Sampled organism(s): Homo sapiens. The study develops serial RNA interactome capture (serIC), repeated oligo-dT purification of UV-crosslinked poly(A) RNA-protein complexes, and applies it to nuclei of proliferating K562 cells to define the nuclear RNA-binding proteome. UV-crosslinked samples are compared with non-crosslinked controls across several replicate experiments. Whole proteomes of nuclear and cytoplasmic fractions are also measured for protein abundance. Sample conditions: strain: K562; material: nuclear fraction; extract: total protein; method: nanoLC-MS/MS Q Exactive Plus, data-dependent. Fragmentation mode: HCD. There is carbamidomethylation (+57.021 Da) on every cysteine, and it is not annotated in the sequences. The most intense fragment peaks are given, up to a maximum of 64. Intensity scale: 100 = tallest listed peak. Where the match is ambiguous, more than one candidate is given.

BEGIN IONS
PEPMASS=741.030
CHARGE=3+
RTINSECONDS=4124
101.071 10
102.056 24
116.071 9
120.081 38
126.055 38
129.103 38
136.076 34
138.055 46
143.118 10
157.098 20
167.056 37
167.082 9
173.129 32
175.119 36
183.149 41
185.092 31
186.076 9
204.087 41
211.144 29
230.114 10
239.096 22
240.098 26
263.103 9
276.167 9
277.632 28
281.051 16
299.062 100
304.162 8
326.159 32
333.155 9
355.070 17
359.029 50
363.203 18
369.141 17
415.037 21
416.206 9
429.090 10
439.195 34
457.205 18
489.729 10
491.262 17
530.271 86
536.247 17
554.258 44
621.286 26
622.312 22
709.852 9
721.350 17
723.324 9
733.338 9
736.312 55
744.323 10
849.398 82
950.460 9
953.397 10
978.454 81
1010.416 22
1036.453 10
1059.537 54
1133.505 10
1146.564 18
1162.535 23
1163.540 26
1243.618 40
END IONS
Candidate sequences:
1. PPPAQETQEPSPILDSEETR - 99%
Elemental formula: C94H149N25O37
Theoretical neutral mass: 2220.0546 Da
Protein: Drebrin (DBN1, Q16643)
Peak identities: 530.271 [y(9)^2+]; 978.454 [b(9)]; 736.312 [y(6)]; 1059.537 [y(9)]; 1243.618 [y(11)]; 175.119 [y(1)]; 621.286 [y(5)]; 1163.540 [b(11) iso1]; 102.056 [imm. E]; 1162.535 [b(11)]; 622.312 [y(11)^2+]; 363.203 [b(4)]; 1146.564 [y(10)]; 721.350 [b(7)]; 491.262 [b(5)]; 101.071 [imm. Q]; 276.167 [y(2)]; 950.460 [a(9)]